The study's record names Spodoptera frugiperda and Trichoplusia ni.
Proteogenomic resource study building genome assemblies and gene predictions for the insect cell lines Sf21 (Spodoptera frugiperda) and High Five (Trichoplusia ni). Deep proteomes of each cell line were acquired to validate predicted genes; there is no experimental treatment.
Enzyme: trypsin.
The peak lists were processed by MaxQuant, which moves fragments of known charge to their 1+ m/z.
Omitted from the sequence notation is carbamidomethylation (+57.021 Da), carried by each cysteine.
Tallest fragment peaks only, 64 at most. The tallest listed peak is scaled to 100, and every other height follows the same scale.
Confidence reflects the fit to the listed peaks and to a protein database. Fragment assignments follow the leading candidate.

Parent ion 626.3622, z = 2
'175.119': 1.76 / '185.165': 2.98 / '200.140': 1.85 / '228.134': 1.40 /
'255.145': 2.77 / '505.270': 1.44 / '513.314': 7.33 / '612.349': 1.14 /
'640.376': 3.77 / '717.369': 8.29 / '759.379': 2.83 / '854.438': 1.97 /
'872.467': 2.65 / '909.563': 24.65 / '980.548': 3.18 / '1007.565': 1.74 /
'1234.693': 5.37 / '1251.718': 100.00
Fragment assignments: 175.119 y1, 640.376 y6, 909.563 y8, 228.134 b2, 612.349 b5, 980.548 b9, 255.145 y2-NH3, 1007.565 y9-NH3, 200.140 a2, 1251.718 parent
Hits:
#1 NLDIRPSLAPR (confidence 0.99)
Chemical formula: C54H94N18O16
Precursor mass error: +0.3 ppm
Matched intensity: 81%
Bond coverage: 5 of 10
Organism: Trichoplusia ni
Measured neutral mass: 1250.710 Da
Order not shown by the fragments: N1-L2, I4-R5, P6-A9